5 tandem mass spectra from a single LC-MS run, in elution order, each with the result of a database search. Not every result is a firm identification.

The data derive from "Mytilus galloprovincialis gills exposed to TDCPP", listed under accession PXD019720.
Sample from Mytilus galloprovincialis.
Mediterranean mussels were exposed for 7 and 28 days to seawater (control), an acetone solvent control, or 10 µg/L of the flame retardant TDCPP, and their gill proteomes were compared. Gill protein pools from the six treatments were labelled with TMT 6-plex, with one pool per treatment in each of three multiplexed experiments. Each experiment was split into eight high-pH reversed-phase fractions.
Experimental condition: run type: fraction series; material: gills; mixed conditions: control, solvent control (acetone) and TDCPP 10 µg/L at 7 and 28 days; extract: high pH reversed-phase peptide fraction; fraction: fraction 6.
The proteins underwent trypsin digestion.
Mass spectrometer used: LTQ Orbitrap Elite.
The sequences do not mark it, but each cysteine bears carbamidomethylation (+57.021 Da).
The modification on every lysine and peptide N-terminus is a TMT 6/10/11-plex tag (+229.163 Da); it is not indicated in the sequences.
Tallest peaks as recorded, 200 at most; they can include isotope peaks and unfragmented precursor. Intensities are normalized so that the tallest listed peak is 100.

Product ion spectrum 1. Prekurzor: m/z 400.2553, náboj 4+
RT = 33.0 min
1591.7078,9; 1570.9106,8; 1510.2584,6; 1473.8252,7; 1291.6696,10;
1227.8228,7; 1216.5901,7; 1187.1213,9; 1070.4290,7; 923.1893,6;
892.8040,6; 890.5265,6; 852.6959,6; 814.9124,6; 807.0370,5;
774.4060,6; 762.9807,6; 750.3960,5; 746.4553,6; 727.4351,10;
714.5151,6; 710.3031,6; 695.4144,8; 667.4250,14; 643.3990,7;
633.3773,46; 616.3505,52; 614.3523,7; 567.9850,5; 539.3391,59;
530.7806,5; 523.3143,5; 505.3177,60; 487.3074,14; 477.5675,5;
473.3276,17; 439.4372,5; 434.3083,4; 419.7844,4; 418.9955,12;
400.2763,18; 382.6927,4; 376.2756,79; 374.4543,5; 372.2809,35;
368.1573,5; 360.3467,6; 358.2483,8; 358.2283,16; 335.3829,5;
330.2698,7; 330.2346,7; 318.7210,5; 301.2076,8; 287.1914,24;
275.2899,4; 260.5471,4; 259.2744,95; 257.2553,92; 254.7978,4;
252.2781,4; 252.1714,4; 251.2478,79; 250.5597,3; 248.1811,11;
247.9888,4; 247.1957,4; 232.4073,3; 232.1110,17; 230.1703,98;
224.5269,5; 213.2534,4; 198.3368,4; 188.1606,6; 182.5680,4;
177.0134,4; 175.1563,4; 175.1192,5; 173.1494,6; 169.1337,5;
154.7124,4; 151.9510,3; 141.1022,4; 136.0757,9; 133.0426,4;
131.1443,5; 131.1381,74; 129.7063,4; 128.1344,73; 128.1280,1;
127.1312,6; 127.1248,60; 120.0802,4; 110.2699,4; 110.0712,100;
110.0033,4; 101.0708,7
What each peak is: y1+ +K 376.2756 | y2+ +E 505.3177 | y3+ +Q 633.3773 | y4+ +L 746.4553 | b1+ +Q 358.2283 | b2++ +K 358.2483 | y2-H2O+ 487.3074 | y3-NH3+ 616.3505 | a1+ 330.2346 | imm(Q) 101.0708 | imm(H) 110.0712 | whole tag 230.1703 | reporter ion 127.1248 | reporter ion 127.1312 | reporter ion 128.1280 | reporter ion 128.1344 | reporter ion 131.1381 | reporter ion 131.1443
Putative peptide: QKHLQEK
Conf.: confident
Formula: C63[13C]12H127N16[15N]3O18
Error: +0.1 ppm
Observed mass: 1596.992 Da
Order not shown by the fragments: none

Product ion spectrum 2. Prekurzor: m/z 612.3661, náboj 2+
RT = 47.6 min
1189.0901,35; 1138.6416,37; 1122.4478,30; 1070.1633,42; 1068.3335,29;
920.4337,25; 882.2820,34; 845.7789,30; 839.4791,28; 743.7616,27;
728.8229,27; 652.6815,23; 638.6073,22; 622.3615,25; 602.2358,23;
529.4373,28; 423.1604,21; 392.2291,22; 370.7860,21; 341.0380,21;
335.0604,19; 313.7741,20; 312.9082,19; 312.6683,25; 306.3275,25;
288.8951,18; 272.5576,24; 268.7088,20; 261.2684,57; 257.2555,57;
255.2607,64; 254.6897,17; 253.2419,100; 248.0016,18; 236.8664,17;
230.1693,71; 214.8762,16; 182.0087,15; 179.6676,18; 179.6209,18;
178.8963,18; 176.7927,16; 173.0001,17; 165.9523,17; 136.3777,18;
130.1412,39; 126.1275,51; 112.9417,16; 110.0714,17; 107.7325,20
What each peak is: -
Putative peptide: unknown
Observed mass: 1222.718 Da

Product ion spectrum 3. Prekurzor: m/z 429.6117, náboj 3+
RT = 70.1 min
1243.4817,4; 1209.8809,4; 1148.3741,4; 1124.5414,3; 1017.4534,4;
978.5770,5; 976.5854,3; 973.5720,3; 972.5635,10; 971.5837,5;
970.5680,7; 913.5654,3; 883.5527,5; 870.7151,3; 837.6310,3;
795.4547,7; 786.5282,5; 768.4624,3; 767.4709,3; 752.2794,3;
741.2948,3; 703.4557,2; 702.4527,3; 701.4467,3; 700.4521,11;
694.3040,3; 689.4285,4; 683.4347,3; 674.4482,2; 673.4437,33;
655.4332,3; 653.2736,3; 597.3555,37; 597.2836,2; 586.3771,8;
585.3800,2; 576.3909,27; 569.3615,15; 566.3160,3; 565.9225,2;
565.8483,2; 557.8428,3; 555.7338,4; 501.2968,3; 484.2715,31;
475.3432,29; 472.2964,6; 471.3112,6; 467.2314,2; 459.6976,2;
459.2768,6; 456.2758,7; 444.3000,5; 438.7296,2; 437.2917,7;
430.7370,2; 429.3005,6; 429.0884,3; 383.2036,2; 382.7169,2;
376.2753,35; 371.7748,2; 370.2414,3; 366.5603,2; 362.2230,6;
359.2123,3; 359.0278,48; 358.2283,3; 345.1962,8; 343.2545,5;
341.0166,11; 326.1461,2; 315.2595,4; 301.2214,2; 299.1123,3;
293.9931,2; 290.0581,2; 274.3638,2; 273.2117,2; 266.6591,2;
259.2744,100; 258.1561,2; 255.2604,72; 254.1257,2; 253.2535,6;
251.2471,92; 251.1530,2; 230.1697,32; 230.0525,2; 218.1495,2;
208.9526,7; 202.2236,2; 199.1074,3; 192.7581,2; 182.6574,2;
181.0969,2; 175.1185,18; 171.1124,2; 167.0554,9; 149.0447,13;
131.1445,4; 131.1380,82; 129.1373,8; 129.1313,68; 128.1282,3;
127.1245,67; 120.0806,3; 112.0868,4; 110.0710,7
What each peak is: y1+ +K 376.2753 | y2+ +V 475.3432 | y3+ +T 576.3909 | y4+ +P 673.4437 | y5+ +L 786.5282 | b1+ +D 345.1962 | b2+ +R 501.2968 | b2++ 251.1530 | b6++ 456.2758 | y4-H2O+ 655.4332 | b2-NH3+ 484.2715 | b3-NH3+ 597.3555 | b5-NH3+ 795.4547 | imm(R-NH3) 112.0868 | whole tag 230.1697 | reporter ion 127.1245 | reporter ion 128.1282 | reporter ion 129.1313 | reporter ion 129.1373 | reporter ion 131.1380 | reporter ion 131.1445 | y4+ isotope 674.4482
Putative peptide: DRLPTVK
Conf.: fairly confident
Formula: C52[13C]8H105N13[15N]2O15
Error: +0.7 ppm
Observed mass: 1285.813 Da
Order not shown by the fragments: none

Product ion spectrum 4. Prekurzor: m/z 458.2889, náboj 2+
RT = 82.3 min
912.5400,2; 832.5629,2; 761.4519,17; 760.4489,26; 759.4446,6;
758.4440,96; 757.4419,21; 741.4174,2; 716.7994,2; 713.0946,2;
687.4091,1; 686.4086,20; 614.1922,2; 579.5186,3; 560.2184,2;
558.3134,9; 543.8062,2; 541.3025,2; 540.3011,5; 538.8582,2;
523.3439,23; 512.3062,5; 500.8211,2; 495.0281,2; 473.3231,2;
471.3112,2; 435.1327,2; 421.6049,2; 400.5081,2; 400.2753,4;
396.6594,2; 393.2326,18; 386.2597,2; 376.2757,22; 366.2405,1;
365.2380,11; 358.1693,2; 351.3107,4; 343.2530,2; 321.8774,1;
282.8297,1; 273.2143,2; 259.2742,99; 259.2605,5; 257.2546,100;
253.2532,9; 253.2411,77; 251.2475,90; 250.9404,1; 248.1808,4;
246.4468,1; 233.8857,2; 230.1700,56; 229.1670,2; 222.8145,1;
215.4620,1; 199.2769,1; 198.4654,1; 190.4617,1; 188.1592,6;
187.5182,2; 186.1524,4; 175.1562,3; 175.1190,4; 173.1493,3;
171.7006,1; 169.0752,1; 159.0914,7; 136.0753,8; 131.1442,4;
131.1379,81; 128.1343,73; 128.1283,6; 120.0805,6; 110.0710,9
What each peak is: -
Putative peptide: none found
Observed mass: 914.563 Da

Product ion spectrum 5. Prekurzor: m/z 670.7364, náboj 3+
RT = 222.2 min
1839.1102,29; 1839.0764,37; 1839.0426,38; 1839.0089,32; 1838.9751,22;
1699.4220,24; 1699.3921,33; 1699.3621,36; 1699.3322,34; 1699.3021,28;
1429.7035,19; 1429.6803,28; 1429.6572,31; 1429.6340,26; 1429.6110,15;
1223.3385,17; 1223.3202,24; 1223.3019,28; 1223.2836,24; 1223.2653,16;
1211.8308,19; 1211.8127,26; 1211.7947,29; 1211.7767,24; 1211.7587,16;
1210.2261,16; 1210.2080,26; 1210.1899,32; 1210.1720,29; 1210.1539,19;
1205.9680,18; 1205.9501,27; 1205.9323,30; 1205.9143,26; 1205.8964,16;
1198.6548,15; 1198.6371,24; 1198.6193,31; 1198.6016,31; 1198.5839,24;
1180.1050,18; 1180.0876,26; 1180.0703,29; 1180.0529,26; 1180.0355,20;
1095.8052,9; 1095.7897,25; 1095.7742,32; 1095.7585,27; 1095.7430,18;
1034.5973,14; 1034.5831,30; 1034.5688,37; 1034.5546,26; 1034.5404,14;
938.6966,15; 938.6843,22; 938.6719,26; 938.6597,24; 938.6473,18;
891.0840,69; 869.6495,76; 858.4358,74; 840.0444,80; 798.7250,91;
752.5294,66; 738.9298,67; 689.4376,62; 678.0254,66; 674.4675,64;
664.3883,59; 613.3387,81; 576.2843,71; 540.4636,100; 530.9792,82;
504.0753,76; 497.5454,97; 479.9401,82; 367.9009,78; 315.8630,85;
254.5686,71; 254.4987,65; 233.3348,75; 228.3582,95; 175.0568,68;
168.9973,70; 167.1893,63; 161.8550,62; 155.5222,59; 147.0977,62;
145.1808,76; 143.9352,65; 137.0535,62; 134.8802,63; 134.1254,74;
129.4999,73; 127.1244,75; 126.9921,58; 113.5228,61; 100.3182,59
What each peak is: -
Putative peptide: no reliable match
Observed mass: 2009.187 Da